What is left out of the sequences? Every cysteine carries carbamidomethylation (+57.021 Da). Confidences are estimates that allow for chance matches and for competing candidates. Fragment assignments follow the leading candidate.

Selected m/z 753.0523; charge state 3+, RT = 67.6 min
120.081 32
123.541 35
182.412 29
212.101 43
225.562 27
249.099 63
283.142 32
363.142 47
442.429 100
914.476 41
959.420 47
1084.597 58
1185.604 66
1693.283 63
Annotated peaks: y7 = 914.476, y9 = 1084.597, y10 = 1185.604, b2 = 249.099, b3 = 363.142, b9 = 959.420, int(PNA) = 283.142, immonium F = 120.081
Potential peptides: {"[Gln->pyro-Glu]-QHNINSPNAITGLTYFQSLR": "90%"}
Mods: cyclisation to pyroglutamate on the N-terminus
Monoisotopic mass: 2256.1287 Da
Error: +2.8 ppm
Intensity explained: 57%
Cleavages seen: 6 of 19
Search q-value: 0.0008
Protein: Maltodextrin-binding protein (HMPREF9195_02129, A0AA87NKD9)
Observed mass: 2256.135 Da
Residues the ladder does not order: Q1-H2, I4-A9, G12-L13, T14-R20

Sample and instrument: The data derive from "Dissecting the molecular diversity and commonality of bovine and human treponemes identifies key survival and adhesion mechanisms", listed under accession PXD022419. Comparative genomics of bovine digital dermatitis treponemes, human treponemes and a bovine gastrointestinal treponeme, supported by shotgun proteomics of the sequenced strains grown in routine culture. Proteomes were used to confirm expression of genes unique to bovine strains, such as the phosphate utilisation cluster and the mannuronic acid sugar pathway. The sample: material: cell pellet. Protease for the digest: trypsin. The peptides were measured on Q Exactive.